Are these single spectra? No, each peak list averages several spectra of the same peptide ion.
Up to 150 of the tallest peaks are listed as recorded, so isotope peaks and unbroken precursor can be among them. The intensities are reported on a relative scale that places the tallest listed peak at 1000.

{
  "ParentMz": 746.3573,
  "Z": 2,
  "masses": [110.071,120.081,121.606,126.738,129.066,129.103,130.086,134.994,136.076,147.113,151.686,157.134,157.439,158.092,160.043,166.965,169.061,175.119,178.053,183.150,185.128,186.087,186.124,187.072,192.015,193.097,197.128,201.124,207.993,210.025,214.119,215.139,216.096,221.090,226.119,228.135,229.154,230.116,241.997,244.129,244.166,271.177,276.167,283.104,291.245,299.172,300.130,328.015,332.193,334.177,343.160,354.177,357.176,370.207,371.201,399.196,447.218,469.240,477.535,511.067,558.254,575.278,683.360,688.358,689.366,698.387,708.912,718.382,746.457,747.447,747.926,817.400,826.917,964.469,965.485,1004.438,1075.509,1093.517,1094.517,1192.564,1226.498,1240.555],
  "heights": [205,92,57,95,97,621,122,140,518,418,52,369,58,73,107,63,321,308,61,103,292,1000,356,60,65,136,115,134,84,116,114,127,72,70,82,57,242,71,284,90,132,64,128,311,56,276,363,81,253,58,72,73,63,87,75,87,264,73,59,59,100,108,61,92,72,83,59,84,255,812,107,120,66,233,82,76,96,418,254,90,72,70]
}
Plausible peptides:
1. GQNVEFEIQDGQK | 0.99
PTMs: none
Chemical formula: C63H98N18O24
Monoisotopic mass: 1490.7001 Da
Matched intensity: 43%
Protein's organism: Escherichia coli
Annotated peaks: y1 at 147.113; y3 at 332.193; y4 at 447.218; y5 at 575.278; y6 at 688.358; y7 at 817.400; y8 at 964.469; y9 at 1093.517; y10 at 1192.564; b2 at 186.087; b3 at 300.130; b4 at 399.196; y1-18 at 129.103; y1-17 at 130.086; y5-17 at 558.254; y9-18 at 1075.509; b2-17 at 169.061; b3-17 at 283.104; a2 at 158.092; a4 at 371.201; NVE internal at 343.160; IQD internal at 357.176; immonium F at 120.081; y6+i at 689.366; y8+i at 965.485; y9+i at 1094.517

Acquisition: Species sampled: Escherichia coli. The experiment used HCD for fragmentation.